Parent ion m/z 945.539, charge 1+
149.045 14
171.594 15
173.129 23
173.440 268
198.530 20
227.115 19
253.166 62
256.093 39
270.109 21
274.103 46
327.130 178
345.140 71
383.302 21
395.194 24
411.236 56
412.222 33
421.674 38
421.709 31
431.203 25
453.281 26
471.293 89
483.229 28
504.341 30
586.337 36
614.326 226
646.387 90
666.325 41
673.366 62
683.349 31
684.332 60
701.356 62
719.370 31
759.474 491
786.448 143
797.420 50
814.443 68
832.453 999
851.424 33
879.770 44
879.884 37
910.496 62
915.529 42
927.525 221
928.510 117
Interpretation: GESALRSLI (85%); else GESALSRLL (10%)
Modified residues: none | Formula: C40H72N12O14 | Calculated monoisotopic mass: 944.5291 Da | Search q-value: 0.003 | From protein: BLOC-2 complex member HPS5 (HPS5, Q9UPZ3) | Protein positions: 860-868 | Species: Homo sapiens
Ion assignments, assuming the first:
b3 274.103
b4-H2O 327.130
b4 345.140
y4-NH3 471.293
b6 614.326
a7 673.366
b7-H2O 683.349
b7-NH3 684.332
b7 701.356
y7 759.474
a8 786.448
b8-NH3 797.420
b8 814.443
precursor-H2O 927.525
precursor-NH3 928.510

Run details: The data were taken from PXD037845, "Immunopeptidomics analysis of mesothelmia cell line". Sample from Homo sapiens. The experiment did not involve protease digestion of the sample. The peptides were measured on Orbitrap Fusion.